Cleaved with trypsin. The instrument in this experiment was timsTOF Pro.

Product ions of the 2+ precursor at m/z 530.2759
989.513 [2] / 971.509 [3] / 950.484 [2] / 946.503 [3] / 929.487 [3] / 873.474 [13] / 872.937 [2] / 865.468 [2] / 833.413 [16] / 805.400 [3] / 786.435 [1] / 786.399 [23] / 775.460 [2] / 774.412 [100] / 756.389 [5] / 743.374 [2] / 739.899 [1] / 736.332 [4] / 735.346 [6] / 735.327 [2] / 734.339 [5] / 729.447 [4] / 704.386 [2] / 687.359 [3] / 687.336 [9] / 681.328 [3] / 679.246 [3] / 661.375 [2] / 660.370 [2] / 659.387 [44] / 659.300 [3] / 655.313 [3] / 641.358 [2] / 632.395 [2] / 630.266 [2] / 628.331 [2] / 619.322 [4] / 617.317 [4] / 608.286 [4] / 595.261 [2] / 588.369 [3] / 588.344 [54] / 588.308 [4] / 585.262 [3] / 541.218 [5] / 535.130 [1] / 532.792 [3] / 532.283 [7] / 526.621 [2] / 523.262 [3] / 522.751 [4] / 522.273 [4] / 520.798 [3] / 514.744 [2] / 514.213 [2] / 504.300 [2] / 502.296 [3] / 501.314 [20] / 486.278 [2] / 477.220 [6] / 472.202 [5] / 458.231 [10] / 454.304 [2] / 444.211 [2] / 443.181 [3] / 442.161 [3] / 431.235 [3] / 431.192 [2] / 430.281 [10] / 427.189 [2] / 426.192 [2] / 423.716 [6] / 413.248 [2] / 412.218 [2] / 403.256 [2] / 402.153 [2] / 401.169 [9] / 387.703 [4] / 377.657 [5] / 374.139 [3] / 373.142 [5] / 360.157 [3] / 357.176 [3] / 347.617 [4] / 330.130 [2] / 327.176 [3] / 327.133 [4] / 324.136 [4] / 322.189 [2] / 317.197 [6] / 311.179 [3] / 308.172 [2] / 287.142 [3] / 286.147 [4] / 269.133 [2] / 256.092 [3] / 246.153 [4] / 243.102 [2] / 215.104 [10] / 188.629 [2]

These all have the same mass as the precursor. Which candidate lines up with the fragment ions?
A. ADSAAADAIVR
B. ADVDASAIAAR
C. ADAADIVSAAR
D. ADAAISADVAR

Choose B, ADVDASAIAAR. Matching the b and y ions to the spectrum gives 2 for A, 12 for B, 3 for C and 2 for D.

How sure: almost certain
Peak identities: 774.412 y8, 588.344 y6, 659.387 y7, 501.314 y5, 873.474 y9, 430.281 y4, 401.169 b4, 317.197 y3, 756.389 y8-H2O, 472.202 b5, 541.218 b6-H2O, 387.703 y8++, 246.153 y2, 330.130 int DVD, 413.248 y4-NH3, 444.211 a5, 630.266 b7